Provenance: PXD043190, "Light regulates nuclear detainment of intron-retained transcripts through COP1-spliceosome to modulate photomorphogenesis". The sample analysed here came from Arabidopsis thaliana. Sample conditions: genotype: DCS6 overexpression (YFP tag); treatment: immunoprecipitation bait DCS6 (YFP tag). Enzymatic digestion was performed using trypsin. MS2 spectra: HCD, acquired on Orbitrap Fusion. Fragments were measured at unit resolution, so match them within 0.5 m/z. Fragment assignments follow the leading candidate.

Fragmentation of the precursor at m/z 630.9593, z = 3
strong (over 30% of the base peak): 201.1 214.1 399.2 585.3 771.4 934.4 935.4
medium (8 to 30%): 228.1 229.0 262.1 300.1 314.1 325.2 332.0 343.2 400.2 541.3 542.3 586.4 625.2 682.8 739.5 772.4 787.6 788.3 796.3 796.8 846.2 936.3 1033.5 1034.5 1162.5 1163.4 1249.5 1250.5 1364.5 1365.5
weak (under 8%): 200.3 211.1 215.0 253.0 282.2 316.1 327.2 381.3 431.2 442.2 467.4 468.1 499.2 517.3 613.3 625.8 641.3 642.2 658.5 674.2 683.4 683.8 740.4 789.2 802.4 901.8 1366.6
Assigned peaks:
m/z 262.1: y(2)
m/z 399.2: y(3)
m/z 200.3: y(3)(2+)
m/z 585.3: y(4)
m/z 771.4: y(5)
m/z 934.4: y(6)
m/z 1033.5: y(7)
m/z 517.3: y(7)(2+)
m/z 1162.5: y(8)
m/z 1249.5: y(9)
m/z 625.8: y(9)(2+)
m/z 1364.5: y(10)
m/z 682.8: y(10)(2+)
m/z 739.5: y(11)(2+)
m/z 796.8: y(12)(2+)
m/z 846.2: y(13)(2+)
m/z 201.1: b(2)
m/z 300.1: b(3)
m/z 642.2: b(6)
m/z 381.3: y(3)-H2O
m/z 787.6: y(12)-H2O(2+)
m/z 282.2: b(3)-H2O
m/z 499.2: a(5)
m/z 400.2: y(3)+i
m/z 586.4: y(4)+i
m/z 935.4: y(6)+i
m/z 1034.5: y(7)+i
m/z 1163.4: y(8)+i
m/z 1250.5: y(9)+i
m/z 1365.5: y(10)+i
Candidate: AEVNLDSEVYWWHDK
Match confidence: confident
Other candidates: n/a
PTMs: none
Formula: C87H119N21O27
Calculated monoisotopic mass: 1889.8584 Da
Mass error: -1.2 ppm
Cleavages seen: 12 of 14
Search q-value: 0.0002
Observed mass: 1889.856 Da
Termini: one end was not made by the enzyme
Order taken from the database: A1-E2, D14-K15